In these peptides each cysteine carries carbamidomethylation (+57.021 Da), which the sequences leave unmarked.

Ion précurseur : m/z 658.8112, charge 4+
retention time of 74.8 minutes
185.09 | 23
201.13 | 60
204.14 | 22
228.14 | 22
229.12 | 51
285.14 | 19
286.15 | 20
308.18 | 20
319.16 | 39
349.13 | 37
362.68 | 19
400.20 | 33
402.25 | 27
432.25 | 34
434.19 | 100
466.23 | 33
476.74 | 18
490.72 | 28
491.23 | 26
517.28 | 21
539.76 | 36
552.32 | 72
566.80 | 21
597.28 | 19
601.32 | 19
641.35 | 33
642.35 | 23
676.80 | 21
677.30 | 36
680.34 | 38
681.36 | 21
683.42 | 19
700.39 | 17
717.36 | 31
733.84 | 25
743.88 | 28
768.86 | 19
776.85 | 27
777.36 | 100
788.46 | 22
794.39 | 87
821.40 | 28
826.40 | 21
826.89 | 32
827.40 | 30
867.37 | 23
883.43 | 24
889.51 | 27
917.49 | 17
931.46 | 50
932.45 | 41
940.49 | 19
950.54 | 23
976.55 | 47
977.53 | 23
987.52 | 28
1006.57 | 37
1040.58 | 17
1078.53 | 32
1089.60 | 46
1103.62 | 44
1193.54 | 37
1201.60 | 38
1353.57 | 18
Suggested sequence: GIHFCHDLVSLCN(+0.98)FHNYDNLR (prob. 0.99)
Formula: C115H166N34O34S2
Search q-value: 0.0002
Source protein: Glutaminase kidney isoform, mitochondrial (GLS, O94925)
Residues: 514-534
Precursor neutral mass: 2631.216 Da
Labelled peaks: 308.18 = b3, 402.25 = y3, 434.19 = b7^2, 466.23 = y7^2, 490.72 = b8^2, 517.28 = y4, 539.76 = y8^2, 597.28 = y9^2, 677.30 = y10^2, 680.34 = y5, 733.84 = y11^2, 768.86 = b13-18^2, 777.36 = y12^2, 794.39 = y6, 826.89 = y13^2, 867.37 = b7, 883.43 = y14^2, 931.46 = y7, 932.45 = y15-17^2, 1078.53 = y8, 1193.54 = y9, 1353.57 = y10

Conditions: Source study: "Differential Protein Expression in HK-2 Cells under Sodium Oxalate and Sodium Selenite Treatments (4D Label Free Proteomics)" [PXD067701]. Species of origin: Homo sapiens. The sample: strain: HK-2; material: cells. Digested with trypsin. The fragmentation method was HCD, and the measurements were made on Q Exactive.